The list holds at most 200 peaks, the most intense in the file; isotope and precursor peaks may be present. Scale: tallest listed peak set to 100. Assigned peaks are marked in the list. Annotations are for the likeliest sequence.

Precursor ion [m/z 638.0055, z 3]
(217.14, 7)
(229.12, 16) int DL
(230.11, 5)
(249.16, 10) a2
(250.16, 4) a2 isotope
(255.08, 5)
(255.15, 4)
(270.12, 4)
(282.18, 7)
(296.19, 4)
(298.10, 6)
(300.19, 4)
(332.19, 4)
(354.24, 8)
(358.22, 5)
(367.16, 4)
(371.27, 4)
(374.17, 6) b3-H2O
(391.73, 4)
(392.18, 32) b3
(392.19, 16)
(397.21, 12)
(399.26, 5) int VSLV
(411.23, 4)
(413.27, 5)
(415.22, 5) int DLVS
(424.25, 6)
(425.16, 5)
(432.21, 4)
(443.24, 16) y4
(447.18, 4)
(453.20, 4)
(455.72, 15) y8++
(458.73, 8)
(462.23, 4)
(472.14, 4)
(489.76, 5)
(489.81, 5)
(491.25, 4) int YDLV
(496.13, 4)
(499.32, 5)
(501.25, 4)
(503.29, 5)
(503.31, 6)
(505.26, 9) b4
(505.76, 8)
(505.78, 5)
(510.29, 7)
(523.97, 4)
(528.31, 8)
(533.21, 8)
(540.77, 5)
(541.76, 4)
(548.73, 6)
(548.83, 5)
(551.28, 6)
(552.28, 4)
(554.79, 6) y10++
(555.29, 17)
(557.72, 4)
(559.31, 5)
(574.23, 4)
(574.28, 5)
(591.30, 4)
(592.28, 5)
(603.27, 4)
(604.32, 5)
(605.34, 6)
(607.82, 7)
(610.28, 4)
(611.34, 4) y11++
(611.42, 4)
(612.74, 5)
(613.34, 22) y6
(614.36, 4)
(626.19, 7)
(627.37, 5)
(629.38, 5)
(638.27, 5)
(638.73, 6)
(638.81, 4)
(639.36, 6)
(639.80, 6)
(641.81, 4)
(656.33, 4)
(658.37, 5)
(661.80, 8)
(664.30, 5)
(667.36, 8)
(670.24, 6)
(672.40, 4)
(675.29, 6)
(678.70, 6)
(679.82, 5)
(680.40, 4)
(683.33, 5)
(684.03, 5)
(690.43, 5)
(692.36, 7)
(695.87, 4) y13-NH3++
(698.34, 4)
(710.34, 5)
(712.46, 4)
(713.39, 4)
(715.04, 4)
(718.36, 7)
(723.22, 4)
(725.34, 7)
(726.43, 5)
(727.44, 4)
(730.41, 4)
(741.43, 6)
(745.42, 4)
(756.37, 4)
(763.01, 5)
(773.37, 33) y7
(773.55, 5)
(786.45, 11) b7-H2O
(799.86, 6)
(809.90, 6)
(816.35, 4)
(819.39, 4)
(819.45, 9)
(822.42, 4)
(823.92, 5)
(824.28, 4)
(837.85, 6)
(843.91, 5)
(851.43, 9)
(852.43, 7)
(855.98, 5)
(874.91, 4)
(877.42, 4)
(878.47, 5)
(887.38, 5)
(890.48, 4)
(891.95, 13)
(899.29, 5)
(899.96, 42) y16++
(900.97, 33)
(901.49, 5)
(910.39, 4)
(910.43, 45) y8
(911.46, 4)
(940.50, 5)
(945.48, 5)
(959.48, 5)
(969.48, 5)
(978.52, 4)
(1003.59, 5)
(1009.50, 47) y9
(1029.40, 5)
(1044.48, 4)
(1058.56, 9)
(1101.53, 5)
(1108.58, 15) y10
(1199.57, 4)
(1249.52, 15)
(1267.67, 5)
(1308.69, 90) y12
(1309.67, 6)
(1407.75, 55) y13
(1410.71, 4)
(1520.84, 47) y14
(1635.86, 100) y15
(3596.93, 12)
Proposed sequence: IYDLVSLVVHC(+57.02)GIGPNR
Assignment confidence: 0.99
Modified residues: carbamidomethylation on C11 | Molecular formula: C85H138N24O24S | Monoisotopic mass: 1911.0037 Da | Error: -4.7 ppm | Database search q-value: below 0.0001 | Residues the ladder does not order: G12-I13, G14-R17

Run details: The sample material stems from Adineta vaga. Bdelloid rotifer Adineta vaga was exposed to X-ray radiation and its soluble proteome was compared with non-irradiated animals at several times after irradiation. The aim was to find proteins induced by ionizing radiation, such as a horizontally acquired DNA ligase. Sample details: material: whole animal soluble protein extract. Proteolysis: trypsin. Run on timsTOF Pro.